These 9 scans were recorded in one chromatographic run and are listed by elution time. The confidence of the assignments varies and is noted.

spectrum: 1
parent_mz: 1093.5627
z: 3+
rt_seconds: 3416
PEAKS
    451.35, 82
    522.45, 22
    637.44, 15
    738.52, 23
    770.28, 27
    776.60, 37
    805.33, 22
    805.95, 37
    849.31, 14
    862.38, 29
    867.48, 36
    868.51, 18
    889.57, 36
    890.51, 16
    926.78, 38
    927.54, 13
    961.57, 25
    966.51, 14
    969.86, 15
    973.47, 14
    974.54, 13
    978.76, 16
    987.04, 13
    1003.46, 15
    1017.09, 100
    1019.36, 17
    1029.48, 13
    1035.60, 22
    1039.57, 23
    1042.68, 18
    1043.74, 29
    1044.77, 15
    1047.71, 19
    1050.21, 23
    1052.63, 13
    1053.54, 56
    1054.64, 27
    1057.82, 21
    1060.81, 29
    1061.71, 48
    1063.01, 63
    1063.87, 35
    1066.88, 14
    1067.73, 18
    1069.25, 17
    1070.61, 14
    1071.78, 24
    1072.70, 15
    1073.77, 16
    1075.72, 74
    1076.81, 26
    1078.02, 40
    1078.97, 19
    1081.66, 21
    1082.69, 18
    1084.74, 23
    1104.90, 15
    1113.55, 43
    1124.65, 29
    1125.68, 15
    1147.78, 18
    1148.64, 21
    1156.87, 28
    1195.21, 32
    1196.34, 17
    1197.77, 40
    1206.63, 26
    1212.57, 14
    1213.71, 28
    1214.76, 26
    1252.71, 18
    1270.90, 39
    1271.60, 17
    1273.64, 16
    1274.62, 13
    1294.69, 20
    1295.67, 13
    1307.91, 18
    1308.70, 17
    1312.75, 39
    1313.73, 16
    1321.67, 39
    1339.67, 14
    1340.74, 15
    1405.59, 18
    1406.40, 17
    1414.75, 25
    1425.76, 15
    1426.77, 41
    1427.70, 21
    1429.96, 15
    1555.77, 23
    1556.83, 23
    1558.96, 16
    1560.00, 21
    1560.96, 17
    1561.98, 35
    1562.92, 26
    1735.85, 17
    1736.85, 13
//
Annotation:
y1 +K[TMTpro]: 451.35
y2 +W: 637.44
y3 +T: 738.52
y4 +E: 867.48
y5 +V: 966.51
y6 +S: 1053.54
y7 +A: 1124.65
y8 +Q: 1252.71
y9 +S: 1339.67
y10 +S: 1426.77
y11 +E: 1555.77
y15++: 1003.46
b5: 889.57
b9: 1273.64
b12++ +HQ[Deamidated]A: 805.95
b13++ +I: 862.38
b17++: 1078.02
b18++ +A: 1113.55
b20++ +SV: 1206.63
b21++ +E: 1270.90
b22++ +T: 1321.67
b23++ +W: 1414.75
y6-H2O: 1035.60
b15-H2O++: 961.57
b20-H2O++: 1197.77
b22-H2O++: 1312.75
y4 isotope: 868.51
b5 isotope: 890.51
y6 isotope: 1054.64
y7 isotope: 1125.68
b9 isotope: 1274.62
y9 isotope: 1340.74
y10 isotope: 1427.70
y11 isotope: 1556.83
Top hit: [TMTpro]-DNLELPSAEHQ[Deamidated]AIESSQASVETWK[TMTpro] (confidence 85%)

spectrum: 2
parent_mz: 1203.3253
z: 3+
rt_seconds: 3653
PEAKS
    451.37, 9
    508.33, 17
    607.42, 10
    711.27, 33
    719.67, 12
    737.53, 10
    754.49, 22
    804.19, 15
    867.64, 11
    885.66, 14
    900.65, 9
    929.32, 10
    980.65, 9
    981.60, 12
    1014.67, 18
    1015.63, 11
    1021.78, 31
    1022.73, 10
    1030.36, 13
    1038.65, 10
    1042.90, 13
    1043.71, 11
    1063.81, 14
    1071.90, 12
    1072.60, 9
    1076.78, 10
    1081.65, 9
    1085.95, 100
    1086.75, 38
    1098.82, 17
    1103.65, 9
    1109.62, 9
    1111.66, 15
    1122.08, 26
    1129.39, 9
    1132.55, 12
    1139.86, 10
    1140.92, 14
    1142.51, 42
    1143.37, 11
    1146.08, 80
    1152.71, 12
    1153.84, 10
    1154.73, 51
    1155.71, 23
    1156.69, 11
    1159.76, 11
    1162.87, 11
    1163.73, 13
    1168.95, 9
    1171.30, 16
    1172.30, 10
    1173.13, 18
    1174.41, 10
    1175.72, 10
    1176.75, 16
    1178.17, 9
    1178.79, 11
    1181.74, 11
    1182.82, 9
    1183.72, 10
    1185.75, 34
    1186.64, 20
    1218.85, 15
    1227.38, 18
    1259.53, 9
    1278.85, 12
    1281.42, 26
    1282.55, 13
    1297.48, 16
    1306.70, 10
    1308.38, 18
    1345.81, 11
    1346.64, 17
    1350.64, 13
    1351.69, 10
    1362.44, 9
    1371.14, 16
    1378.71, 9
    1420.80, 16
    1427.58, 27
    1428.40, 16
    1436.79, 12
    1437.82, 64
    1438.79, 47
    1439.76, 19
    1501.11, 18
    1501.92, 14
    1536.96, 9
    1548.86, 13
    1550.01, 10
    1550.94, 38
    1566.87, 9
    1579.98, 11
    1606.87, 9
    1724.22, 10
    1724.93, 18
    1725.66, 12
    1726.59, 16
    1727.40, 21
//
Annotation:
y1 +K[TMTpro]: 451.37
y2 +G: 508.33
y3 +V: 607.42
y4 +F: 754.49
y5 +I: 867.64
y8 +GTE: 1154.73
y11 +PSV: 1437.82
y11++: 719.67
y12 +Q[Deamidated]: 1566.87
b1 +[TMTpro]-K[TMTpro]: 737.53
b2 +Y: 900.65
b4 +GG: 1014.67
b5 +P: 1111.66
b8 +PPD: 1420.80
b8++: 711.27
b10 +SV: 1606.87
b10++: 804.19
b11++ +Y: 885.66
b12++ +S: 929.32
b14++ +GQ: 1021.78
b15++ +Q[Deamidated]: 1085.95
b17++ +PS: 1178.17
b20++ +VGT: 1306.70
b21++ +E: 1371.14
b24++ +IFV: 1550.94
y12-H2O: 1548.86
b4 isotope: 1015.63
y8 isotope: 1155.71
y11 isotope: 1438.79
y12-H2O isotope: 1550.01
Top hit: [TMTpro]-K[TMTpro]YGGPPPDSVYSGQQ[Deamidated]PSVGTEIFVGK[TMTpro] (confidence 80%); else [TMTpro]-K[TMTpro]YGGPPPDSVYSGQ[Deamidated]QPSVGTEIFVGK[TMTpro] (confidence 15%)

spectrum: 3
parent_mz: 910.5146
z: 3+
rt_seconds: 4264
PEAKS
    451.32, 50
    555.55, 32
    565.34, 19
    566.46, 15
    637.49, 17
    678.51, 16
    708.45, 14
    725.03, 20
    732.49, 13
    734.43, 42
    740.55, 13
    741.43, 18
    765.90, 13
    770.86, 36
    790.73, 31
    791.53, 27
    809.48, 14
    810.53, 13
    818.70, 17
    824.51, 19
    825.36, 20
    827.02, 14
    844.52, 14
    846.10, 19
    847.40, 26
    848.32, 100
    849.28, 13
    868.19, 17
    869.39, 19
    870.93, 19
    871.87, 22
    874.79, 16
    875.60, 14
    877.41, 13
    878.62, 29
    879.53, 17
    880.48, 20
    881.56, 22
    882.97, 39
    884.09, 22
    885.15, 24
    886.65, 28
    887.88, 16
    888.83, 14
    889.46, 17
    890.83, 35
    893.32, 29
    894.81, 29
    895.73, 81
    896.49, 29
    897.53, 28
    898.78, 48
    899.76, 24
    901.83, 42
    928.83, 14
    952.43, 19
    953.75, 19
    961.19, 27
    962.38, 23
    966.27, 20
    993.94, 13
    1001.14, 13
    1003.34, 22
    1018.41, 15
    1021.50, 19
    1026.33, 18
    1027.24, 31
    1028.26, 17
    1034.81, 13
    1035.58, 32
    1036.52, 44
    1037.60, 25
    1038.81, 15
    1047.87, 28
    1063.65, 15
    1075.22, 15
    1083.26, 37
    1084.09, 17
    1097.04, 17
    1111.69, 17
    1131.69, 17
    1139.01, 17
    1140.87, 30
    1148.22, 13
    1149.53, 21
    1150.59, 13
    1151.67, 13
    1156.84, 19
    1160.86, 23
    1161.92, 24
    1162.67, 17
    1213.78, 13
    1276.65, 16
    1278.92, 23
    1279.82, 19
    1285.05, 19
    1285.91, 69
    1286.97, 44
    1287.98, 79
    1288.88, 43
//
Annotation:
y1 +K[TMTpro]: 451.32
y4 +MLN: 809.48
y6 +PE: 1035.58
y7 +N: 1149.53
b7++: 734.43
b8++ +I: 790.73
b9++ +N: 848.32
b11++ +PE: 961.19
y2 or b2: 565.34
y3 or b3: 678.51
y13++ or b13++: 1083.26
y7 isotope: 1150.59
Top hit: [TMTpro]-MQ[Deamidated]LK[TMTpro]PMEINPEMLNK[TMTpro] (confidence 70%); else [TMTpro]-MQLK[TMTpro]PMEINPEMLNK[TMTpro] via the M+1 peak (confidence 10%)

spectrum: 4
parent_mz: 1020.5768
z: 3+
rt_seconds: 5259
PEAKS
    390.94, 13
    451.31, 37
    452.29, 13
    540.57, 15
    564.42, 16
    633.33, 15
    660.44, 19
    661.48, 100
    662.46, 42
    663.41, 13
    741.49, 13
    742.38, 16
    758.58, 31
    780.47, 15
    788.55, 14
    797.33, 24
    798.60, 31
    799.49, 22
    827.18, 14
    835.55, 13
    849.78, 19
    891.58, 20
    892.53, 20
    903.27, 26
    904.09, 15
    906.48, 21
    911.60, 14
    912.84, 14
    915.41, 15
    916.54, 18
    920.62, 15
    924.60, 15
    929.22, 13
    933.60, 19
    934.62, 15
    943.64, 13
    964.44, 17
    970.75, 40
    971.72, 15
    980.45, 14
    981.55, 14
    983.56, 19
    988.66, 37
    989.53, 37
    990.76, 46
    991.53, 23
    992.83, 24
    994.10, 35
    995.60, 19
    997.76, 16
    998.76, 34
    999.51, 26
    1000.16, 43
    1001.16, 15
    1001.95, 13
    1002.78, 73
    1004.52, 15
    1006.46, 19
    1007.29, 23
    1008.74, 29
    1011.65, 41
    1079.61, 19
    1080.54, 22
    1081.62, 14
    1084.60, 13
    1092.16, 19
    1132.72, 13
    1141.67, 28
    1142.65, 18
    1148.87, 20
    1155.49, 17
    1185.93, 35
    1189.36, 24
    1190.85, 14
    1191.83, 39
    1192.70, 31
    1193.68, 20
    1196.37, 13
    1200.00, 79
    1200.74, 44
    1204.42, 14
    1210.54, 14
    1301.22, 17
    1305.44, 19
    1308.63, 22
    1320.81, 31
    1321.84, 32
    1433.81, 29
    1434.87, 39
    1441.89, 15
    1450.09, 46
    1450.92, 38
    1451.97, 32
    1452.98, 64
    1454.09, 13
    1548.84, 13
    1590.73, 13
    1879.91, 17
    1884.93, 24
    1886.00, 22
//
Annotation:
y1 +K[TMTpro]: 451.31
y2 +L: 564.42
y3 +P: 661.48
y4 +H: 798.60
y5 +L: 911.60
y7 +TE: 1141.67
b3 +[TMTpro]-NLQ: 660.44
b4 +Q: 788.55
b5 +Q: 916.54
b6 +Y: 1079.61
b8 +LQ: 1320.81
b9 +I: 1433.81
b10 +N[Deamidated]: 1548.84
b17++: 1200.00
b19++ +PL: 1305.44
y4-H2O: 780.47
y1 isotope: 452.29
y3 isotope: 662.46
y7 isotope: 1142.65
Top hit: [TMTpro]-NLQQQYLQIN[Deamidated]QEITELHPLK[TMTpro] (confidence 40%); else [TMTpro]-NLQQQYLQ[Deamidated]INQEITELHPLK[TMTpro] (confidence 30%); else [TMTpro]-NLQQQYLQINQEITELHPLK[TMTpro] via the M+1 peak (confidence 15%); else [TMTpro]-NLQQQYLQINQ[Deamidated]EITELHPLK[TMTpro] (confidence 10%)

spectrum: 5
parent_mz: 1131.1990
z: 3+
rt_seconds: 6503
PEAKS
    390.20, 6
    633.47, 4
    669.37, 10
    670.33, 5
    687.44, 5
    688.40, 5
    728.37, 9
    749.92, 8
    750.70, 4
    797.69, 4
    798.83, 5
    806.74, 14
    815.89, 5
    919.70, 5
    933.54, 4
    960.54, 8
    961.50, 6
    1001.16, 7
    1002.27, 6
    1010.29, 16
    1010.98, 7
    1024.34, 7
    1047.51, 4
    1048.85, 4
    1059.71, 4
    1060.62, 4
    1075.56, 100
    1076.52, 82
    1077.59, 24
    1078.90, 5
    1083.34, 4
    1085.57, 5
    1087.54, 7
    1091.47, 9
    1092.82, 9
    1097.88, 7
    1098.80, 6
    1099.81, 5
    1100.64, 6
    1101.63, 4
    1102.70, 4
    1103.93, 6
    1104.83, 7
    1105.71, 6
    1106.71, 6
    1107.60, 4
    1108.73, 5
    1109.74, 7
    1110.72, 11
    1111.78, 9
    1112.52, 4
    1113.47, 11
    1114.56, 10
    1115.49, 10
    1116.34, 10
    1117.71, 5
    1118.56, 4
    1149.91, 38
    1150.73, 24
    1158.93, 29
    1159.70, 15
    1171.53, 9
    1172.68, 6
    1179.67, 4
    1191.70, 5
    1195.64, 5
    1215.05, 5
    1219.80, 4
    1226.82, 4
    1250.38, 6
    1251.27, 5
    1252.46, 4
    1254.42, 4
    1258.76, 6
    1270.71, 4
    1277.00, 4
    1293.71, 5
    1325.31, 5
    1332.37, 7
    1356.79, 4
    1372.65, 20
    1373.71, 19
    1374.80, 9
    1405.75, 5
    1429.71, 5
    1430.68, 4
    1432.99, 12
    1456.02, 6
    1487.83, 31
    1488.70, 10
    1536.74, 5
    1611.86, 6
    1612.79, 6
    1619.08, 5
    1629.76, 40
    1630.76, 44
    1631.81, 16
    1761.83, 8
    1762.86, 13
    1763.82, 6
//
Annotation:
y7: 728.37
y10 +PSY: 1075.56
y13 +PTV: 1372.65
y16 +PEY: 1761.83
b3 +[TMTpro]-EAQ: 633.47
b6 +YNN: 1024.34
b7 +F: 1171.53
b10 +SGN: 1429.71
b12 +SL: 1629.76
b15++ +PEY: 1010.29
b18++ +PTV: 1158.93
y9-H2O: 960.54
b12-H2O: 1611.86
b18-H2O++: 1149.91
y9-H2O isotope: 961.50
y10 isotope: 1076.52
b7 isotope: 1172.68
y13 isotope: 1373.71
b10 isotope: 1430.68
b12 isotope: 1630.76
Top hit: [TMTpro]-EAQYNNFSGNSLPEYPTVPSYPGSGQWP via the M+1 peak (confidence 55%); else [TMTpro]-EAQYNNFSGN[Deamidated]SLPEYPTVPSYPGSGQWP (confidence 20%)

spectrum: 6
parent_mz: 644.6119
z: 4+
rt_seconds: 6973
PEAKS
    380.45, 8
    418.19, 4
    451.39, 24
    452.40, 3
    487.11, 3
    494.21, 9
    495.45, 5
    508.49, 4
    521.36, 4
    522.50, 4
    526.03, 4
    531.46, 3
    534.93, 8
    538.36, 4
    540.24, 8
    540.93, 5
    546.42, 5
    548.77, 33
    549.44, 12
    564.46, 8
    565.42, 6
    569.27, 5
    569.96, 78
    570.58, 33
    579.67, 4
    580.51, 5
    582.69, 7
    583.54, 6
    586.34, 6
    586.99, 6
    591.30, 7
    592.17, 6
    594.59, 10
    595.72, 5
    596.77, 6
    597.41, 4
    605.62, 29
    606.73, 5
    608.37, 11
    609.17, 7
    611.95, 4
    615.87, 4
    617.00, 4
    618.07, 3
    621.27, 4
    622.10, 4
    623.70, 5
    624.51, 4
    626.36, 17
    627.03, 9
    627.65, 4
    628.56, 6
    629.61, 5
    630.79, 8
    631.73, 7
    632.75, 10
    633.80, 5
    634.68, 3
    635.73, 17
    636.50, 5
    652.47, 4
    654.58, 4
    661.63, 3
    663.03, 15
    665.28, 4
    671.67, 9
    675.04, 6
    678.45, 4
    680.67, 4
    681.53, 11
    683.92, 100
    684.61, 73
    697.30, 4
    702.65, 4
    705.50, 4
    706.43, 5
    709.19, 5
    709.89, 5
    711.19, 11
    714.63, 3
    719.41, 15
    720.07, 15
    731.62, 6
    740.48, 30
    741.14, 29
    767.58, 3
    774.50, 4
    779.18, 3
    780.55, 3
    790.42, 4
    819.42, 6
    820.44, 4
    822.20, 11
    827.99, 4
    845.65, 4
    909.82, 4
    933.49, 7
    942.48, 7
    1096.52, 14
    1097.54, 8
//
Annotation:
y1 +K[TMTpro]: 451.39
y8++: 569.96
y9++ +L: 626.36
y10++ +D: 683.92
y11+++ +I: 494.21
y12++ +Y: 822.20
b5: 706.43
b6 +L: 819.42
b7 +N: 933.49
b8 +Y: 1096.52
b9++ +I: 605.62
b10++ +D: 663.03
b11++ +L: 719.41
b8++ or y12+++: 548.77
y11++ or y4-H2O: 740.48
y1 isotope: 452.40
b6 isotope: 820.44
b8 isotope: 1097.54
Top hit: YHYELLNYIDLPVLAIHGK[TMTpro] (confidence 99%)

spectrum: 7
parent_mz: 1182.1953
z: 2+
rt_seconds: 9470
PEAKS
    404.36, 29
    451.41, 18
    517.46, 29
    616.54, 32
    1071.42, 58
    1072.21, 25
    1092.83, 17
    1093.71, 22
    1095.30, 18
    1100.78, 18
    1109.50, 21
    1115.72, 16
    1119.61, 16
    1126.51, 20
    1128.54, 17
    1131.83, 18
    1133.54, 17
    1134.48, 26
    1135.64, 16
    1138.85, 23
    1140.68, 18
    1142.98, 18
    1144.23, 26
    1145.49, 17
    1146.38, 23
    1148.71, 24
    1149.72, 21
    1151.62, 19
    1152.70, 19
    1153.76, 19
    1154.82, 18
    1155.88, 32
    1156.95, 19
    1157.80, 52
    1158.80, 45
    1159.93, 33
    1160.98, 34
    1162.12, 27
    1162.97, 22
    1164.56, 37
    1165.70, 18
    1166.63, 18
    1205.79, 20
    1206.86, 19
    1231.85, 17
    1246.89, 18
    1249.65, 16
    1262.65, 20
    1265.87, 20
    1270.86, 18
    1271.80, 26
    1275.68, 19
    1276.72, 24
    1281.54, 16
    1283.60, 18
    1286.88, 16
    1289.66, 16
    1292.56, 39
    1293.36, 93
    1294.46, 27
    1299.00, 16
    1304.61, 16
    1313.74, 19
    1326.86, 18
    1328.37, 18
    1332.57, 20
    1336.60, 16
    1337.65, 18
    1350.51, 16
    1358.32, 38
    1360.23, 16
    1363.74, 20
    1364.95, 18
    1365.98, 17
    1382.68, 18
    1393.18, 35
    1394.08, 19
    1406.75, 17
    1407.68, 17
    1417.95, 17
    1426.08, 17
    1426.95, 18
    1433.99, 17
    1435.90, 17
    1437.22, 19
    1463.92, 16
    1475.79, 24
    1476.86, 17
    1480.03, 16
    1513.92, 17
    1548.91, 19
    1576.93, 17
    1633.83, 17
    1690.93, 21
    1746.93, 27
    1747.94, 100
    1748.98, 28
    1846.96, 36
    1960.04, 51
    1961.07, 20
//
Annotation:
y12: 1271.80
y14 +GF: 1475.79
y15 +T: 1576.93
y16 +G: 1633.83
y17 +G: 1690.93
y18 +G: 1747.94
y19 +V: 1846.96
y20 +L: 1960.04
b1 +[TMTpro]-V: 404.36
b2 +L: 517.46
b3 +V: 616.54
b9: 1092.83
b10 +I: 1205.79
b12 +GT: 1363.74
y11-H2O: 1140.68
b10 isotope: 1206.86
y14 isotope: 1476.86
y18 isotope: 1748.98
y20 isotope: 1961.07
Top hit: [TMTpro]-VLVGGGTGFIGTALTQ[Deamidated]LLNAR (confidence 40%); else [TMTpro]-VLVGGGTGFIGTALTQLLN[Deamidated]AR (confidence 25%)

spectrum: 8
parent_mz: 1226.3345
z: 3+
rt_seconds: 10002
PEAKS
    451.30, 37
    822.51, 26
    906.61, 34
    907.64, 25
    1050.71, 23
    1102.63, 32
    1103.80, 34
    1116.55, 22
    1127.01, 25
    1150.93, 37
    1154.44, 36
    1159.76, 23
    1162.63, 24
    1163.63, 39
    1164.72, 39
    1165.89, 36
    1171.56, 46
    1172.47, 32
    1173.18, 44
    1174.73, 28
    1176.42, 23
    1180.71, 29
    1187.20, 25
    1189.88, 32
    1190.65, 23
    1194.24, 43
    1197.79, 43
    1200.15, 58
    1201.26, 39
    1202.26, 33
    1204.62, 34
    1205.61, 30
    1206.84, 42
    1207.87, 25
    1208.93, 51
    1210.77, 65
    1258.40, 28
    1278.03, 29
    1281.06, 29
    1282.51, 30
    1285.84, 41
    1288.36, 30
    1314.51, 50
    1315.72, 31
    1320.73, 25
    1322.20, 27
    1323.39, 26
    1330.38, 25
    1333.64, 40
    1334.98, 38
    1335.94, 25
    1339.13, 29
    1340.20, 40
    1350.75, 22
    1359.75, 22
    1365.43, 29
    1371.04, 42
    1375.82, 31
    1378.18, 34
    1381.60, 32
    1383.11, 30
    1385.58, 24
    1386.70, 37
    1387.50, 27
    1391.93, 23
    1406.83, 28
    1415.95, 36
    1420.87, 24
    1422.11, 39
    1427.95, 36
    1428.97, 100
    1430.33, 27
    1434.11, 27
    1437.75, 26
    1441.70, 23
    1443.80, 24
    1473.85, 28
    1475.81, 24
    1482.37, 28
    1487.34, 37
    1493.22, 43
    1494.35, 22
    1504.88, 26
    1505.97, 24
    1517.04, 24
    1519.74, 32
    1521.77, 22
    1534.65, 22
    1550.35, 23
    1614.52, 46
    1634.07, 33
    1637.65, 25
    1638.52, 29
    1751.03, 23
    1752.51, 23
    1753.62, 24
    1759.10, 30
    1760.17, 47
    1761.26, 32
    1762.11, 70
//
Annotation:
y1 +K[TMTpro]: 451.30
y4 +ELE: 822.51
y6 +LD: 1050.71
y7 +L: 1163.63
y9 +GL: 1333.64
y18++: 1150.93
y22++: 1385.58
y27++: 1637.65
b8: 1103.80
b11 +SWV: 1475.81
b18++: 1116.55
b22++: 1314.51
b23++ +L: 1371.04
b25++ +DE: 1493.22
b10-NH3: 1359.75
a9: 1162.63
Top hit: [TMTpro]-VSLTSN[Deamidated]PVSWVNNFGHEGLGLLLDELEK[TMTpro] (confidence 40%); else [TMTpro]-VSLTSNPVSWVNN[Deamidated]FGHEGLGLLLDELEK[TMTpro] (confidence 10%); else [TMTpro]-VSLTSNPVSWVN[Deamidated]NFGHEGLGLLLDELEK[TMTpro] (confidence 10%); else [TMTpro]-VSLTSNPVSWVNNFGHEGLGLLLDELEK[TMTpro] via the M+1 peak (confidence 5%)

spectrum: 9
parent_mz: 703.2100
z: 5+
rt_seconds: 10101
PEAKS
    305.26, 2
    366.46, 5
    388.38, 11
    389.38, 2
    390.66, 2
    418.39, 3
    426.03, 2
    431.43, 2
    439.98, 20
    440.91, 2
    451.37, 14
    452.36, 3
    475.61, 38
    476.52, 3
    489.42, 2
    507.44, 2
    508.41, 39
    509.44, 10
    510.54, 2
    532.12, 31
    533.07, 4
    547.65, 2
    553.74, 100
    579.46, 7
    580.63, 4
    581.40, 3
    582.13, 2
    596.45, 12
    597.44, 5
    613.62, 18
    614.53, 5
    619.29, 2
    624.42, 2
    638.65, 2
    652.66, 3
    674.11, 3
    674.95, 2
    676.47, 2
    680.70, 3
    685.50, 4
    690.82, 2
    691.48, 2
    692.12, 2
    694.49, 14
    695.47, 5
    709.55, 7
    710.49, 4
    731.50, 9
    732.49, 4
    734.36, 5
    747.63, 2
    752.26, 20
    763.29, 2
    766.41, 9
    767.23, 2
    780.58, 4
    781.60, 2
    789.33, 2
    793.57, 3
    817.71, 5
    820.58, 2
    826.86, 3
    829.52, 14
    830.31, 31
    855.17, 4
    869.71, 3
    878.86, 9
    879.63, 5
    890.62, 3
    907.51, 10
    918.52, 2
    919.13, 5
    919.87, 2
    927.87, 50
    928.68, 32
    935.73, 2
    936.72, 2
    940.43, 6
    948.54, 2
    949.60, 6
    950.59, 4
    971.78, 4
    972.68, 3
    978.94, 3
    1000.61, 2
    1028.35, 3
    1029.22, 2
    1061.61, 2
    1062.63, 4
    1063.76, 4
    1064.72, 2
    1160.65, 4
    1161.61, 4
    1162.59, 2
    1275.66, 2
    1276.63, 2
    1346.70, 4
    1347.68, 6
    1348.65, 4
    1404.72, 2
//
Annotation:
y1 +K[TMTpro]: 451.37
y2 +G: 508.41
y3 +A: 579.46
y4 +D: 694.49
y5 +V: 793.57
b1 +[TMTpro]-L: 418.39
b2 +A: 489.42
b4 +NQ: 731.50
b5++ +F: 439.98
b6 +A: 949.60
b7 +I: 1062.63
b7++: 532.12
b8++ +Y: 613.62
y4-H2O: 676.47
y12++ or b9++: 829.52
y18+++ or y13++: 878.86
b11++ or y14++: 927.87
y1 isotope: 452.36
y2 isotope: 509.44
y4 isotope: 695.47
b4 isotope: 732.49
b6 isotope: 950.59
Top hit: [TMTpro]-LANQFAIYK[TMTpro]PVTDFFLQLVDAGK[TMTpro] via the M+1 peak (confidence 30%); else [TMTpro]-LANQFAIYK[TMTpro]PVTDFFLQ[Deamidated]LVDAGK[TMTpro] (confidence 20%); else [TMTpro]-LAN[Deamidated]QFAIYK[TMTpro]PVTDFFLQLVDAGK[TMTpro] (confidence 15%); else [TMTpro]-LANQ[Deamidated]FAIYK[TMTpro]PVTDFFLQLVDAGK[TMTpro] (confidence 15%)

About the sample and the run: Species of origin: Homo sapiens. Experimental condition: strain: HEK293T; material: cultured cells; extract: AHA-labelled newly synthesized proteins, streptavidin enrichment. Digest: trypsin. The instrument in this experiment was Orbitrap Fusion Lumos; ions were fragmented by CID. The fragment scans are low resolution (about ±0.5 m/z).